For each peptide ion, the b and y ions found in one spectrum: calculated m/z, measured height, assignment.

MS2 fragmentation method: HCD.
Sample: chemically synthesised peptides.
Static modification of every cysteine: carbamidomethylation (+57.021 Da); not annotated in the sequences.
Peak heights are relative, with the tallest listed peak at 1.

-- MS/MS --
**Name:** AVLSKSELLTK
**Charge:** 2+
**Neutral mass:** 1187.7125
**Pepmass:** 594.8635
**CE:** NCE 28
mass	Height	assignment
147.1128	0.16	y1
171.1128	0.45	b2
248.1605	0.27	y2
284.1969	0.14	b3
361.2445	0.07	y3
371.2289	0.08	b4
409.7527	0.07	y7²⁺
414.7449	0.01	b8²⁺
453.2687	0.21	y8²⁺
471.2870	0.01	b9²⁺
474.3286	0.09	y4
499.3239	0.02	b5
509.8108	1.00	y9²⁺
521.8108	0.01	b10²⁺
559.3450	0.20	y10²⁺
586.3559	0.11	b6
603.3712	0.04	y5
690.4033	0.39	y6
715.3985	0.05	b7
818.4982	0.23	y7
828.4825	0.09	b8
905.5302	0.63	y8
941.5666	0.10	b9
1018.6143	0.51	y9
1042.6143	0.04	b10

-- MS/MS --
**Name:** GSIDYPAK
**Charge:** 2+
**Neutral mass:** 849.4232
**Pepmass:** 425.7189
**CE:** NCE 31
mass	Height	assignment
145.0608	0.20	b2
147.1128	0.26	y1
218.1499	0.12	y2
258.1448	0.04	b3
315.2027	0.93	y3
353.6921	0.11	y6²⁺
478.2660	0.55	y4
593.2930	1.00	y5
706.3770	0.33	y6

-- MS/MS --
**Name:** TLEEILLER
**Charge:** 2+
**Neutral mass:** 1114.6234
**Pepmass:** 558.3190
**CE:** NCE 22
mass	Height	assignment
175.1190	0.05	y1
215.1390	0.78	b2
265.6685	0.01	y4²⁺
304.1616	0.13	y2
322.2105	0.01	y5²⁺
344.1816	0.17	b3
417.2456	0.25	y3
451.2531	0.11	y7²⁺
473.2242	0.16	b4
507.7951	0.06	y8²⁺
530.3297	0.35	y4
586.3083	0.10	b5
643.4138	0.20	y5
699.3923	0.06	b6
772.4564	0.31	y6
812.4764	0.02	b7
901.4989	1.00	y7
941.5190	0.01	b8
1014.5830	0.01	y8

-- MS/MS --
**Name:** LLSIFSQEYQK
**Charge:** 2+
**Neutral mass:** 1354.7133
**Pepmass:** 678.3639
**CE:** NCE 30
mass	Height	assignment
147.1128	0.10	y1
227.1754	0.57	b2
275.1714	0.08	y2
314.2074	0.34	b3
427.2915	0.01	b4
438.2347	0.18	y3
465.2218	0.07	y7²⁺
521.7639	0.02	y8²⁺
565.2798	0.02	y9²⁺
567.2773	0.13	y4
695.3359	0.10	y5
782.3679	0.51	y6
929.4363	0.95	y7
1042.5204	0.21	y8
1129.5524	1.00	y9
1242.6365	0.07	y10

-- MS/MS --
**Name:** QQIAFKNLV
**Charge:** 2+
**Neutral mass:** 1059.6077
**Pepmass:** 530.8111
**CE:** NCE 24
mass	Height	assignment
118.0863	0.29	y1
231.1703	0.16	y2
257.1244	0.49	b2
345.2133	0.07	y3
346.2105	0.03	y6²⁺
358.7081	0.02	b6²⁺
370.2085	0.14	b3
402.7525	0.09	y7²⁺
415.7296	0.04	b7²⁺
441.2456	0.10	b4
466.7818	0.02	y8²⁺
472.2716	0.28	b8²⁺
473.3082	0.68	y4
588.3140	0.10	b5
620.3766	0.65	y5
691.4138	1.00	y6
716.4090	0.07	b6
804.4978	0.77	y7
830.4519	0.07	b7
932.5564	0.02	y8
943.5359	0.06	b8